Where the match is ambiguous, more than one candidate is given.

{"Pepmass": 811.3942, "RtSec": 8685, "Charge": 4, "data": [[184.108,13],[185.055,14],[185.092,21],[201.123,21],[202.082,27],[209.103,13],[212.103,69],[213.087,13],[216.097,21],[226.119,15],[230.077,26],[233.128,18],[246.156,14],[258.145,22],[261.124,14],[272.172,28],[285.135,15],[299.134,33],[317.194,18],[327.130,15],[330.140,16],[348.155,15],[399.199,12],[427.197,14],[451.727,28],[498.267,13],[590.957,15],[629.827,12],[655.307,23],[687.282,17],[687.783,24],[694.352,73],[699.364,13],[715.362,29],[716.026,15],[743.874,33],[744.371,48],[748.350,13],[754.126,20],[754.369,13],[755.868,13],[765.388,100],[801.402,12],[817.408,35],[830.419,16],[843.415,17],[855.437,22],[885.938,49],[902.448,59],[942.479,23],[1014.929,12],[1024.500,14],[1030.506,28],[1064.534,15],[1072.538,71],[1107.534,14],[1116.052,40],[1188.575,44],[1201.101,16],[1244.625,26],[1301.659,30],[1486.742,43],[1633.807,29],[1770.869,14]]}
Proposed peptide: NDPNSGAVSGLSPYLHFGQLSAQHATFEAAR (99%)
Formula: C142H212N42O46; Precursor mass error: -2.0 ppm; Explained intensity: 79%; Backbone bonds with an ion: 19 of 30; Organism: Chlorobaculum tepidum; Residues the ladder does not order: N1-D2, N4-V8, G10-L11, P13-Y14, S21-A22, T26-E28, A30-R31
Assignments: 246.156 (y2) | 317.194 (y3) | 694.352 (y6) | 765.388 (y7) | 902.448 (y8) | 451.727 (y8^2) | 1030.506 (y9) | 1188.575 (y11) | 1301.659 (y12) | 715.362 (y13^2) | 1486.742 (y14) | 743.874 (y14^2) | 1633.807 (y15) | 817.408 (y15^2) | 1770.869 (y16) | 885.938 (y16^2) | 590.957 (y16^3) | 942.479 (y17^2) | 1072.538 (y19^2) | 1116.052 (y20^2) | 744.371 (y20^3) | 1201.101 (y22^2) | 1244.625 (y23^2) | 754.126 (y29^4) | 230.077 (b2) | 327.130 (b3) | 1107.534 (y20-NH3^2) | 202.082 (a2) | 299.134 (a3) | 184.108 (internal-PN-CO) | 185.092 (internal-SP) | 201.123 (internal-LS) | 209.103 (internal-HA) | 212.103 (internal-PN) | 213.087 (internal-DP) | 216.097 (internal-SGA) | 233.128 (internal-PY-CO) | 258.145 (internal-AVS) | 261.124 (internal-PY) | 285.135 (internal-HF) | 330.140 (internal-NSGA) | 348.155 (internal-SPY) | 427.197 (internal-PNSGA)

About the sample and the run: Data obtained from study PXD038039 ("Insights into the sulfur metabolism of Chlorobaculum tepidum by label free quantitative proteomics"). Sample from Chlorobaculum tepidum TLS. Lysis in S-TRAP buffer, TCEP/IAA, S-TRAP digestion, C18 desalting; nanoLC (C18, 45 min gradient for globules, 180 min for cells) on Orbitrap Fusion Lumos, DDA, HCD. The sample: material: whole cell lysate; time: 20 hours post incubation. The proteins underwent trypsin digestion. Precursors were fragmented using HCD.